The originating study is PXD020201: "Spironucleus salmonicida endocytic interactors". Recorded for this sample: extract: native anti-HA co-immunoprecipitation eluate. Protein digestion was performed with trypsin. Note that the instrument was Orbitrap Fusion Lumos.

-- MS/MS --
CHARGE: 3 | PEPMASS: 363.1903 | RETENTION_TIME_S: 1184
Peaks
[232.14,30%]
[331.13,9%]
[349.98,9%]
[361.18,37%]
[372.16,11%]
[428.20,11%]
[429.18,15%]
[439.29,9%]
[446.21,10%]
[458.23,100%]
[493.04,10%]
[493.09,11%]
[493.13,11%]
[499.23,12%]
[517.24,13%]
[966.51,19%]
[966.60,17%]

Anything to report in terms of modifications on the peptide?
Yes, report oxidation on M3.

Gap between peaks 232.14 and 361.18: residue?
The gap comes to 129.04. The residue that fits is glutamate (E), residue mass 129.04.

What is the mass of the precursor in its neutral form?
Result 1086.549 Da; calc: (m/z − 1.00728) × 3.

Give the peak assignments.
232.14: y2 +GR | 361.18: y3 +E | 458.23: y4 +P | 446.21: b4 | 517.24: b5 +A | 372.16: b3-NH3 | 428.20: b4-H2O | 429.18: b4-NH3 | 499.23: b5-H2O

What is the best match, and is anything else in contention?
QLM(+15.99)GALPEGR
How sure: very high, 99%